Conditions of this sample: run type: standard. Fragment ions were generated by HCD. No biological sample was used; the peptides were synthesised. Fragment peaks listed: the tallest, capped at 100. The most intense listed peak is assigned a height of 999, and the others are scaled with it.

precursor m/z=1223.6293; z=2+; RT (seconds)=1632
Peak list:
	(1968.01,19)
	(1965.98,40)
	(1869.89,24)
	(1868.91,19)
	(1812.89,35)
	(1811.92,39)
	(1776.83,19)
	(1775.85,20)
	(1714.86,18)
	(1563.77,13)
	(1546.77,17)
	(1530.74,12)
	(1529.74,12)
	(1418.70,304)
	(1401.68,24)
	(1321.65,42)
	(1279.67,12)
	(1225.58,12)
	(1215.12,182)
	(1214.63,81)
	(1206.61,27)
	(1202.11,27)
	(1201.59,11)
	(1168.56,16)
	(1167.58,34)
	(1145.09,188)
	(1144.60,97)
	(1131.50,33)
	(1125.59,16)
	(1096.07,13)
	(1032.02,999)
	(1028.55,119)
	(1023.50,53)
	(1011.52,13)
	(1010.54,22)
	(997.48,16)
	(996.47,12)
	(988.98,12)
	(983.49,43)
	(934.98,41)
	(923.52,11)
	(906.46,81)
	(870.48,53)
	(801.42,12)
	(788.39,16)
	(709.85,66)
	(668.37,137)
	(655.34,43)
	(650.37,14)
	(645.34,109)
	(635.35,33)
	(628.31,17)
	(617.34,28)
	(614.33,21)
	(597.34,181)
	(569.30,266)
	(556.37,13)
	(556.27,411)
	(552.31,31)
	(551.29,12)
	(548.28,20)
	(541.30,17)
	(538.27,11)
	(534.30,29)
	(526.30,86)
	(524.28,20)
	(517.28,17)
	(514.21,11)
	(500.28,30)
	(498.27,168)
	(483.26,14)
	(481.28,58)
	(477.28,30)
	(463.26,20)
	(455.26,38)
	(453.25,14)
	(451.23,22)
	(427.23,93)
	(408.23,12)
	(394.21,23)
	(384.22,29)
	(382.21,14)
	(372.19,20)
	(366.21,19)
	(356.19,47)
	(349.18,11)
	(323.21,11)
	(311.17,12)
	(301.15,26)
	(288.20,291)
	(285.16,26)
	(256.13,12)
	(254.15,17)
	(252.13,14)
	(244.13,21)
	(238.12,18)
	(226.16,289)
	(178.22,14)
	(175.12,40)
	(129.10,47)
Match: GTPKPPGPPAQPPGPPNASSNPDLR
Probability correct: 99%
PTMs: none
Theoretical neutral mass: 2445.2401 Da
Residues the ladder does not order: G1-T2, P9-A10, P13-G14, P15-A18, P22-D23
Identified fragments: 175.12 [y1]; 288.20 [y2]; 500.28 [y4]; 614.33 [y5]; 788.39 [y7]; 1167.58 [y11]; 1321.65 [y13]; 1418.70 [y14]; 709.85 [y14(2+)]; 1546.77 [y15]; 1714.86 [y17]; 1811.92 [y18]; 906.46 [y18(2+)]; 1868.91 [y19]; 934.98 [y19(2+)]; 1965.98 [y20]; 983.49 [y20(2+)]; 1032.02 [y21(2+)]; 1096.07 [y22(2+)]; 1144.60 [y23(2+)]; 256.13 [b3]; 384.22 [b4]; 481.28 [b5]; 635.35 [b7]; 1028.55 [b11]; 1125.59 [b12]; 1279.67 [b14]; 483.26 [y4-NH3]; 1206.61 [y12-H2O]; 1401.68 [y14-NH3]; 1529.74 [y15-NH3]; 1023.50 [y21-NH3(2+)]; 238.12 [b3-H2O]; 366.21 [b4-H2O]; 463.26 [b5-H2O]; 617.34 [b7-H2O]; 1010.54 [b11-H2O]; 1011.52 [b11-NH3]; 1214.63 [precursor-H2O(2+)]; 1215.12 [precursor-NH3(2+)]; 226.16 [int. PK]; 252.13 [int. PPG]; 323.21 [int. PKP]; 394.21 [int. PPAQ]; 477.28 [int. PKPPG]; 517.28 [int. PPGPPA]; 548.28 [int. PGPPAQ]; 1530.74 [y15-NH3+i]